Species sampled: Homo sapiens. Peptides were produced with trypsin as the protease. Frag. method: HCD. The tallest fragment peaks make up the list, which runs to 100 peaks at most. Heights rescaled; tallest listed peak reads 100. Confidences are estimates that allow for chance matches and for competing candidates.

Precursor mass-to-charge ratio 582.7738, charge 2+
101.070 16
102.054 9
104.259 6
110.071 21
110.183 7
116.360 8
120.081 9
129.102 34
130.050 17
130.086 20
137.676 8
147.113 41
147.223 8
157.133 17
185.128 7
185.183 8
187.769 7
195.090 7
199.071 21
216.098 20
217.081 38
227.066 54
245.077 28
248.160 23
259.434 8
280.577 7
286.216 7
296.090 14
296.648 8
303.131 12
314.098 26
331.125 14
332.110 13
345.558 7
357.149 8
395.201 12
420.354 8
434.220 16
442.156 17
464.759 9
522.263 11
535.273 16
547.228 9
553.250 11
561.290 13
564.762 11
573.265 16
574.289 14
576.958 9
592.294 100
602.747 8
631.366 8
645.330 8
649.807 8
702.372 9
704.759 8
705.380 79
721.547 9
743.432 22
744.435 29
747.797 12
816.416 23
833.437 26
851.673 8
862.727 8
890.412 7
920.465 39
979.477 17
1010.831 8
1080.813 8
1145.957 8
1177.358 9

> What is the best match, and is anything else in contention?
(+42.01)-DSSQLGTDATK - 0.99

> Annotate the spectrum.
101.070 imm. Q | 129.102 y1-H2O | 130.050 a1 | 130.086 y1-NH3 | 147.113 y1 | 216.098 internal SQ | 217.081 a2 | 227.066 b2-H2O | 245.077 b2 | 248.160 y2 | 296.648 y6^2 | 303.131 internal SSQ | 314.098 b3-H2O | 332.110 b3 | 434.220 y4 | 442.156 b4-H2O | 535.273 y5 | 574.289 y6-H2O | 592.294 y6 | 705.380 y7 | 816.416 y8-NH3 | 833.437 y8 | 920.465 y9

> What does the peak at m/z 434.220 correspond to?
The peak at m/z 434.220 belongs to y4, i.e. the last 4 residues (DATK), charge 1+.